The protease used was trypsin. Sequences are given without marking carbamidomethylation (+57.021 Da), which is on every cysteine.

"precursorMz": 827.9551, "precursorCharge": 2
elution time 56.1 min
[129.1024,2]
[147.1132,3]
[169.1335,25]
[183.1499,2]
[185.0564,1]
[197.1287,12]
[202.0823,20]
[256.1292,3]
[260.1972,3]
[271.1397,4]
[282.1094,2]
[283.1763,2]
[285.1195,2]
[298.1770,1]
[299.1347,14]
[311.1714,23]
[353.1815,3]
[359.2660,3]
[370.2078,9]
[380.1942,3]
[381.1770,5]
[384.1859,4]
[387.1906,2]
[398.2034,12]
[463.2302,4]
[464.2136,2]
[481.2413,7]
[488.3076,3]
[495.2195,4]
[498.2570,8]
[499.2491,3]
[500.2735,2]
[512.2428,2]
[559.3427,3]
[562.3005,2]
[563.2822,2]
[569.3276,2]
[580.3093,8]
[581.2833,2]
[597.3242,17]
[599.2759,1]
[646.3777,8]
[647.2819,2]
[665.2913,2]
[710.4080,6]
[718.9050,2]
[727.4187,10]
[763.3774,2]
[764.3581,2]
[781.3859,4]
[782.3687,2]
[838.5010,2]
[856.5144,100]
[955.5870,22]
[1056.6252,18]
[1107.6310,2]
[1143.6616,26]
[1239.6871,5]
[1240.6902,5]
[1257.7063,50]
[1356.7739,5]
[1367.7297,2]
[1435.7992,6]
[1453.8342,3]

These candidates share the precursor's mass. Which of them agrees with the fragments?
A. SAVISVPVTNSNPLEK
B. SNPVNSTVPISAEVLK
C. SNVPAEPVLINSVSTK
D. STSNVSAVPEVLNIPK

Final answer: B, SNPVNSTVPISAEVLK. Tally of matched b and y ions: 1 for A, 19 for B, 6 for C and 1 for D.

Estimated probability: 0.99
Labelled peaks: 147.1132 y1 +K, 260.1972 y2 +L, 359.2660 y3 +V, 488.3076 y4 +E, 559.3427 y5 +A, 646.3777 y6 +S, 856.5144 y8 +PI, 955.5870 y9 +V, 1056.6252 y10 +T, 1143.6616 y11 +S, 1257.7063 y12 +N, 1356.7739 y13 +V, 1453.8342 y14 +P, 727.4187 y14^2+, 202.0823 b2 +SN, 299.1347 b3 +P, 398.2034 b4 +V, 512.2428 b5 +N, 599.2759 b6 +S, 129.1024 y1-H2O, 838.5010 y8-H2O, 1239.6871 y12-H2O, 1240.6902 y12-NH3, 718.9050 y14-NH3^2+, 185.0564 b2-NH3, 282.1094 b3-NH3, 380.1942 b4-H2O, 381.1770 b4-NH3, 495.2195 b5-NH3, 781.3859 b8-H2O, 782.3687 b8-NH3, 271.1397 a3, 370.2078 a4, 169.1335 int PV-CO, 197.1287 int PV, 298.1770 int TVP, 311.1714 int NPV, 387.1906 int SAEV, 498.2570 int PISAE, 499.2491 int PVNST, 597.3242 int PISAEV